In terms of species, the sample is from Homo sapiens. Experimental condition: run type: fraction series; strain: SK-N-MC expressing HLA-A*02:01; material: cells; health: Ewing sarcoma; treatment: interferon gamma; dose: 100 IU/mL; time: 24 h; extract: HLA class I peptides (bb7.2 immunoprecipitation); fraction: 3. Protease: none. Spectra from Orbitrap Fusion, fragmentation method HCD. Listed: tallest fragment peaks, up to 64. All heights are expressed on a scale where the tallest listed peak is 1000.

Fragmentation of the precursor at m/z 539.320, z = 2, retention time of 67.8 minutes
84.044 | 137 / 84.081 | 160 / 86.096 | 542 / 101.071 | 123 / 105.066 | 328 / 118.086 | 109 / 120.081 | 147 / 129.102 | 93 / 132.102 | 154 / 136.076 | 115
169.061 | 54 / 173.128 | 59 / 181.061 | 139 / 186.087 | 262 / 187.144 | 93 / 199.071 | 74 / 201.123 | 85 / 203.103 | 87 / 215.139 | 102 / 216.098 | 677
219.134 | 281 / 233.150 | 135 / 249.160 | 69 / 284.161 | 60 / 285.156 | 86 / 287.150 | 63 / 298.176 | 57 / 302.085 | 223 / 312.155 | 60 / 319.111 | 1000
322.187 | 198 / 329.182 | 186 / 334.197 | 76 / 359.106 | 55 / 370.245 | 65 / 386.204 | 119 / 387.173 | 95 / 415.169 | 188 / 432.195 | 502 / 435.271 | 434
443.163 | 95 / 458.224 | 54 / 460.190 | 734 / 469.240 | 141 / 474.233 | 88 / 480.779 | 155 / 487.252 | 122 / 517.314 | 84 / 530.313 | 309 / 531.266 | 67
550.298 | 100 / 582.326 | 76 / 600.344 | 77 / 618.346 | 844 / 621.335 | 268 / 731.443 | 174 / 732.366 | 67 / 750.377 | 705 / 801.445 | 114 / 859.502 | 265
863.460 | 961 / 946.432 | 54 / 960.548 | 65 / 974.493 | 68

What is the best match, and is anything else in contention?
KQLFTLQTV
Certainty: 0.99

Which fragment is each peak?
84.04	immonium Q-NH3
84.08	immonium K-NH3
86.10	immonium L/I
101.07	immonium Q
118.09	y1
120.08	immonium F
201.12	y2-H2O
219.13	y2
329.18	y3-H2O
370.25	b3
480.78	b8++
517.31	b4
530.31	parent-H2O++
731.44	b6
859.50	b7
960.55	b8
Likely co-fragmented peptide: SQIEADFRL, 2+, precursor 539.78. Ions: y1 132.10, b2 216.10, y3 435.27, b4 458.22, y4 550.30, y5 621.34, y6 750.38, y7 863.46